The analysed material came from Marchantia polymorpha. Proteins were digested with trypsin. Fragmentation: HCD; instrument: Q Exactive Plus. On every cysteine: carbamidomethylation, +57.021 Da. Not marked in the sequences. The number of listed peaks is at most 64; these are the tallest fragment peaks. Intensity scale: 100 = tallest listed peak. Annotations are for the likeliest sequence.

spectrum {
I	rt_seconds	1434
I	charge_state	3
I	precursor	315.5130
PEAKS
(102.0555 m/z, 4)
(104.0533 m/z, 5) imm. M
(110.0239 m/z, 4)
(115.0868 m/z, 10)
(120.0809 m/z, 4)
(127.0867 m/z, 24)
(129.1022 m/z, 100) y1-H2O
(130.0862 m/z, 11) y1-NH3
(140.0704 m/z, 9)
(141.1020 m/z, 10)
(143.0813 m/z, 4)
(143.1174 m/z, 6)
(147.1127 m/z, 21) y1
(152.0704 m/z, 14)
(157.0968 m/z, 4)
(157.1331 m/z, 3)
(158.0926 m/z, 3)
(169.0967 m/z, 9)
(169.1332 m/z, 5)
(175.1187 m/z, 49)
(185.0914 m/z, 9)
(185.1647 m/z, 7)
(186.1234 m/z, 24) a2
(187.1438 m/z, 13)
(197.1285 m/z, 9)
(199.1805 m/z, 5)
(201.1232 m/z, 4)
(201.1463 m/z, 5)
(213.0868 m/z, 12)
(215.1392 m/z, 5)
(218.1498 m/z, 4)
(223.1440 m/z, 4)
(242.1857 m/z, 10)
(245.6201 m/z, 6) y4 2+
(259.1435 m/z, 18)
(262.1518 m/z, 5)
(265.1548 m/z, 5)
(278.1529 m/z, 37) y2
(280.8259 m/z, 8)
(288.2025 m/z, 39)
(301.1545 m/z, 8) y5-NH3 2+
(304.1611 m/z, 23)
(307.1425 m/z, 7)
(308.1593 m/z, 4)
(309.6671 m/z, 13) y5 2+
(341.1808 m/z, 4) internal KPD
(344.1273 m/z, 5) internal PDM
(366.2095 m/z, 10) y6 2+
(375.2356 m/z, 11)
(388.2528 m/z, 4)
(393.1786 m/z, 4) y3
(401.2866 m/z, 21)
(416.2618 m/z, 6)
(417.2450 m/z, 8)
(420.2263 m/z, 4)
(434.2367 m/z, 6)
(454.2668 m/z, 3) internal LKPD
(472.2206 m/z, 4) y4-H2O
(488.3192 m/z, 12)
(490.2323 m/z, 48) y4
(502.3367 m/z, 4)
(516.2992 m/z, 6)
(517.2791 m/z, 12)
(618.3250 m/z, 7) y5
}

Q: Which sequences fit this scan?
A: NVLKPDMK, probability 99%

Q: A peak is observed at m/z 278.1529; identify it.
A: It is y2 at m/z 278.1529: the last 2 residues (MK), charge 1+.

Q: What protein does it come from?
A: NAD-dependent epimerase/dehydratase domain-containing protein (AXG93_3105s1010, A0A176WLD9), residues 294 to 301.

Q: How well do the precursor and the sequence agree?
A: We calculate m/z 315.5126, so the error is +1.1 ppm.